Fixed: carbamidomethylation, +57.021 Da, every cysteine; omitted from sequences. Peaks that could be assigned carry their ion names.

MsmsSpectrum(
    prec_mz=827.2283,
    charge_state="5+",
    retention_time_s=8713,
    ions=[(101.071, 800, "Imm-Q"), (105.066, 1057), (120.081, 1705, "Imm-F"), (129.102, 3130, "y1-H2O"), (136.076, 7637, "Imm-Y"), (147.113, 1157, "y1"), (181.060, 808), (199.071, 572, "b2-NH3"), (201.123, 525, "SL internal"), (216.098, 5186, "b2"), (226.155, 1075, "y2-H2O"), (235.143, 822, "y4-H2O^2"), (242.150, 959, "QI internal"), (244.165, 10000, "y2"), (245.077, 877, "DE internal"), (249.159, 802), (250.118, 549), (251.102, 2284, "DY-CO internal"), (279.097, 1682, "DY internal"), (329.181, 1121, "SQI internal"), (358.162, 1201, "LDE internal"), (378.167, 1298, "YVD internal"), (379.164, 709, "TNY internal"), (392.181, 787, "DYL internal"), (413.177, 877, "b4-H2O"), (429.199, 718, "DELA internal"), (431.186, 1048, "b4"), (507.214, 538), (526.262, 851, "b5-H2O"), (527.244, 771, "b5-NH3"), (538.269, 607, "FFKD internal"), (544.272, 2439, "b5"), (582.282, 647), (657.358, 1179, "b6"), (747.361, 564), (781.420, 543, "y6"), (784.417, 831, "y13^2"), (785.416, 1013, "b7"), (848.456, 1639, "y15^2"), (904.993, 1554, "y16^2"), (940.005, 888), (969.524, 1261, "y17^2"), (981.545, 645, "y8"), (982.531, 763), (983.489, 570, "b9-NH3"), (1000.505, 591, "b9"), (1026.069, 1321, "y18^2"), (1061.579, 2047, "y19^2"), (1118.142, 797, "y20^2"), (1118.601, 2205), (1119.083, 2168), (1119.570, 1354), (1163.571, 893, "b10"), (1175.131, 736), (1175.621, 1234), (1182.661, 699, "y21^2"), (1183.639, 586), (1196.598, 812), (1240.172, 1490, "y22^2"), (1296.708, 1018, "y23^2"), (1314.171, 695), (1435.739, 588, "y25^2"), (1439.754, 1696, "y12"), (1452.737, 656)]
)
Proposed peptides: {"SQSQILQTNYVDYLDELALEIGAKPDFVSLFFKDPK": "99%"}
PTMs: none | Monoisotopic mass: 4131.1092 Da | Precursor error: -1.0 ppm | Explained intensity: 81% | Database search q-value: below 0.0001 | From protein: Dimethylaniline monooxygenase [N-oxide-forming] 2 (Fmo2, Q8K2I3) | Residues: 423-458 | Taxon: Mus musculus | Observed mass: 4131.105 Da

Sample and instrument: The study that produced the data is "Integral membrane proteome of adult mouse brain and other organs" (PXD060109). The sample under study is from Mus musculus. Conditions of this sample: genotype: wild type; material: kidney; extract: integral membrane fraction (carbonate-extracted); time: adult. Proteins were subjected to digestion with trypsin.